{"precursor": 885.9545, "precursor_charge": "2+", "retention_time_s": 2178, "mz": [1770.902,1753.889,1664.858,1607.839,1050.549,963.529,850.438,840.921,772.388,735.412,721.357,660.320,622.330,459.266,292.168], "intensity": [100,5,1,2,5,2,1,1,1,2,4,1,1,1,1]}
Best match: YKTDNVSLDIYGLNR
How sure: very high
Modifications: none; Monoisotopic mass: 1769.8948 Da; Share of listed intensity explained: 93%; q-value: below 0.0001; Source protein: Starch-binding associating with outer membrane (SAMN05444388_103165, A0A1M5KPU8); Neutral mass: 1769.894 Da
Marked peaks:
ion	m/z
parent	1770.902
y9	1050.549
b6	721.357
y8	963.529
y14	1607.839
y6	735.412
y5	622.330
y4	459.266
b2	292.168
y7	850.438

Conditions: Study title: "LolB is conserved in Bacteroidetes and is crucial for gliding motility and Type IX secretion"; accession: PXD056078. The analysed material came from Flavobacterium johnsoniae. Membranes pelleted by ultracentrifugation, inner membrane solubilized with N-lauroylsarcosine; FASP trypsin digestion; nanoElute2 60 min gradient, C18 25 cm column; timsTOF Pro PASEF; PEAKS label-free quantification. The enzyme used for digestion was trypsin. Note that the instrument was timsTOF Pro.